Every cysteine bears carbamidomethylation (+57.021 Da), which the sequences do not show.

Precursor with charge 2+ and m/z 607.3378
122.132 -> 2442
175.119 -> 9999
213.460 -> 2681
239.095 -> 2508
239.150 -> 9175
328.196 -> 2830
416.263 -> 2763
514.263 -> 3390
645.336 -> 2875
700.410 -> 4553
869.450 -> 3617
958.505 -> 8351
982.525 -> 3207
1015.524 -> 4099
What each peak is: 175.119 y1 +R | 416.263 y4 +ALG | 700.410 y8 | 958.505 y10 +EE | 514.263 b4 | 869.450 b9 | 982.525 b10 +L | 328.196 y3-NH3 | 239.150 b2-NH3
Matches: {"VREEGGAVALGR": "almost certain"}
Mods: none; Calculated monoisotopic mass: 1212.6575 Da; Explained intensity: 77%; Cleavages seen: 6 of 11; Observed mass: 1212.661 Da; Residues whose order the peaks leave open: V1-R2, G5-V8

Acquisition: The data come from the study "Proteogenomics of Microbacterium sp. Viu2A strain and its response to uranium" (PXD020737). The sample material stems from Microbacterium sp. Recorded for this sample: strain: Viu2A. The proteins underwent trypsin digestion. The experiment used Q Exactive HF as its mass spectrometer.